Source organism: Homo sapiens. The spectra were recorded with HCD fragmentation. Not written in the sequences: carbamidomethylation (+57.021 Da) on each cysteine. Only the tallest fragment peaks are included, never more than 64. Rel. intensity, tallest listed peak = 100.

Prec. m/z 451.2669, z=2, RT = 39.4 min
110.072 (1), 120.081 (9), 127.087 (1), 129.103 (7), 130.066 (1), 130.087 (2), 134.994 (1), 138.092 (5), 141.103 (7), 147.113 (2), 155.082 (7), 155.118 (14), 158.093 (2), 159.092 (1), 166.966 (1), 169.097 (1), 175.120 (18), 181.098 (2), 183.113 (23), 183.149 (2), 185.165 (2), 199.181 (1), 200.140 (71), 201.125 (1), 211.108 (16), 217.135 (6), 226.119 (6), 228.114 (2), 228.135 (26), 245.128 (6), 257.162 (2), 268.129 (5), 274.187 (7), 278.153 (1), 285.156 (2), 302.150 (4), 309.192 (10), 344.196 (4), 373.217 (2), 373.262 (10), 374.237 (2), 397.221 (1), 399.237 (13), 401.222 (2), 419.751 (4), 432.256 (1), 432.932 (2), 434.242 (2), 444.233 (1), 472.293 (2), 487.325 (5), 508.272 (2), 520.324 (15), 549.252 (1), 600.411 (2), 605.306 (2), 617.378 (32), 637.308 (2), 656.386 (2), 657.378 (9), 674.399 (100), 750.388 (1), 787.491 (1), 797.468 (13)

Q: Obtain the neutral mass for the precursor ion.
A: Evaluating 2 × (m/z − 1.00728) gives 900.519 Da.

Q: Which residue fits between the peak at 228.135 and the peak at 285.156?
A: The difference is 57.021, which corresponds to glycine (G), residue mass 57.021.

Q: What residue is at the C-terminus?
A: Arginine (R).

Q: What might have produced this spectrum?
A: NLGPFVVR (confidence 99%)

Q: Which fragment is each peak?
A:
120.081 imm(F)
127.087 int(GP-28)
155.082 int(GP)
158.093 y1-17
175.120 y1
200.140 a2
211.108 b2-17
217.135 int(PF-28)
228.135 b2
245.128 int(PF)
257.162 a3
268.129 b3-17
274.187 y2
285.156 b3
302.150 int(GPF)
309.192 y5^2+
344.196 int(PFV)
401.222 int(GPFV)
520.324 y4
617.378 y5
657.378 y6-17
674.399 y6
787.491 y7